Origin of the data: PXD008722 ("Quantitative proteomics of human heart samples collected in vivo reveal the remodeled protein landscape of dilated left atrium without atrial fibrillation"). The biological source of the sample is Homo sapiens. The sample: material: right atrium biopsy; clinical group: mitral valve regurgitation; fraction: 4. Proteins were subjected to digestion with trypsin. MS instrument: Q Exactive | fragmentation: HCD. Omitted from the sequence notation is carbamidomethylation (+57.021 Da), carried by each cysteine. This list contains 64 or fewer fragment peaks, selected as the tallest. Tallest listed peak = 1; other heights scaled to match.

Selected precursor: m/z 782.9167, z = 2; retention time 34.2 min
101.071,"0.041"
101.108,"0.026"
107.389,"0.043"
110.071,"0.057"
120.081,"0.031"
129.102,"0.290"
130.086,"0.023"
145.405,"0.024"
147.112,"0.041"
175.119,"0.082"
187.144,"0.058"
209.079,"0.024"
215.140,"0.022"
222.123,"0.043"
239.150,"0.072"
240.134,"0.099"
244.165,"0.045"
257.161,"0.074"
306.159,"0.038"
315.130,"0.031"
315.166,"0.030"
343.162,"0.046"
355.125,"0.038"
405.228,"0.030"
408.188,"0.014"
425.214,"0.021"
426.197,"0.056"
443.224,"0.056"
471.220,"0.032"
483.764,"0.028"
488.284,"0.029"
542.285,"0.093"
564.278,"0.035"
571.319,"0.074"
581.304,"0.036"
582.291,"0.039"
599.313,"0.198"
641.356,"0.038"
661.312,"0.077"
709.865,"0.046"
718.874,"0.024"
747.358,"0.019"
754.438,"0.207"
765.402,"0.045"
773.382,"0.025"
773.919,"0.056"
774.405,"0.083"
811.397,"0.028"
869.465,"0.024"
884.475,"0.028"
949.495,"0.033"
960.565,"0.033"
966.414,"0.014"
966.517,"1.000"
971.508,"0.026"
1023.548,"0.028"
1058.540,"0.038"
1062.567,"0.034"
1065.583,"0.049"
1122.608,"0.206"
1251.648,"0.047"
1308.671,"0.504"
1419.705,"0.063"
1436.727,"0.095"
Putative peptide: KQGEGVPDLVHVMR
Confidence: secure, 99%
Modified residues: none
Formula: C67H113N21O20S
Theoretical neutral mass: 1563.8191 Da
Mass error: -0.2 ppm
Backbone bonds with an ion: 13 of 13
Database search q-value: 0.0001
Organism: Homo sapiens
Neutral mass: 1563.819 Da
Assignments: 175.119 y1, 306.159 y2, 405.228 y3, 542.285 y4, 641.356 y5, 754.438 y6, 869.465 y7, 966.517 y8, 483.764 y8 2+, 1065.583 y9, 1122.608 y10, 1251.648 y11, 1308.671 y12, 1436.727 y13, 718.874 y13 2+, 257.161 b2, 443.224 b4, 599.313 b6, 811.397 b8, 1023.548 b10, 949.495 y8-NH3, 1419.705 y13-NH3, 709.865 y13-H2O 2+, 239.150 b2-H2O, 240.134 b2-NH3, 425.214 b4-H2O, 426.197 b4-NH3, 581.304 b6-H2O, 582.291 b6-NH3, 101.108 a1, 571.319 a6, 773.919 p-H2O 2+, 774.405 p-NH3 2+, 315.130 QGE internal, 343.162 GEGV internal, 101.071 imm Q, 110.071 imm H